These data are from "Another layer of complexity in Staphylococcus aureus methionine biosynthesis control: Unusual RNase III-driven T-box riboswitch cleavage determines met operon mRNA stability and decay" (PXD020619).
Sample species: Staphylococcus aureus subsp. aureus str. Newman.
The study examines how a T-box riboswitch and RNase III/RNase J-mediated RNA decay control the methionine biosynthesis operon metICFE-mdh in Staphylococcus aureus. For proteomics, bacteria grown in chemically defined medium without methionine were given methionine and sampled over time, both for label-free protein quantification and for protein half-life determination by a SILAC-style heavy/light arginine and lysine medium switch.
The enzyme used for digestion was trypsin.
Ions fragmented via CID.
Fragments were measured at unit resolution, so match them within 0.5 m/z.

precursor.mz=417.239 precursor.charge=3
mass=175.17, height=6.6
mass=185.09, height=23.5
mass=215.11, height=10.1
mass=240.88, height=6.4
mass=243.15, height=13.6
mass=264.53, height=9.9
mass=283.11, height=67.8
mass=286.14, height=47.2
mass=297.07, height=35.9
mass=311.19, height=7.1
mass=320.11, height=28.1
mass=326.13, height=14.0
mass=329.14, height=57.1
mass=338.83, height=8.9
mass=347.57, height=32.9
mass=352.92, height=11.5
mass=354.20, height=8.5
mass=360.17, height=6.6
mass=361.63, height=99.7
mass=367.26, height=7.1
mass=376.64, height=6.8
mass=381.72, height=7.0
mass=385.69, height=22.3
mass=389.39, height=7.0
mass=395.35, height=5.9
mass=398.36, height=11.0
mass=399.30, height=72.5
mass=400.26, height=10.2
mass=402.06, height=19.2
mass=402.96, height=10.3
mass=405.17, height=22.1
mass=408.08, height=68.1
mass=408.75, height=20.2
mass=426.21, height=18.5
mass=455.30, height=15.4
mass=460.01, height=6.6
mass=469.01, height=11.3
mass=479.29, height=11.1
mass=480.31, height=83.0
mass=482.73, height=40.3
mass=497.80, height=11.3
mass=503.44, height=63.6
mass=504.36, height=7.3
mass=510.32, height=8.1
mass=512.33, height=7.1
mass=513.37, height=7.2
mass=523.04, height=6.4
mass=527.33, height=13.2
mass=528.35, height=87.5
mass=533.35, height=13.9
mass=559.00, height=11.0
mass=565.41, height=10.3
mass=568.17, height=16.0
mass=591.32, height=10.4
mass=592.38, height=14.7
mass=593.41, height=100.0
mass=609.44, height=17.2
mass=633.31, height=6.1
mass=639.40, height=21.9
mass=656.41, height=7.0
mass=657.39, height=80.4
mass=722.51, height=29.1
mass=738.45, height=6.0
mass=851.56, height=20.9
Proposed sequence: AR[+10.0083]EIIEEITR[+10.0083] (prob. 0.99)
PTMs: a heavy SILAC label on R2 and a heavy SILAC label on R10; Theoretical neutral mass: 1248.6941 Da; Cleavages seen: 7 of 9; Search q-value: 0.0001; Species: Staphylococcus aureus; Order taken from the database: A1-E3
What each peak is: 185.09 (y1+); 286.14 (y2+); 399.30 (y3+); 528.35 (y4+); 657.39 (y5+); 329.14 (y5++); 385.69 (y6++); 367.26 (b3+); 480.31 (b4+); 240.88 (b4++); 593.41 (b5+); 297.07 (b5++); 722.51 (b6+); 361.63 (b6++); 851.56 (b7+); 426.21 (b7++); 482.73 (b8++); 533.35 (b9++); 510.32 (y4-H2O+); 639.40 (y5-H2O+); 352.92 (b6-H2O++); 400.26 (y3+ isotope)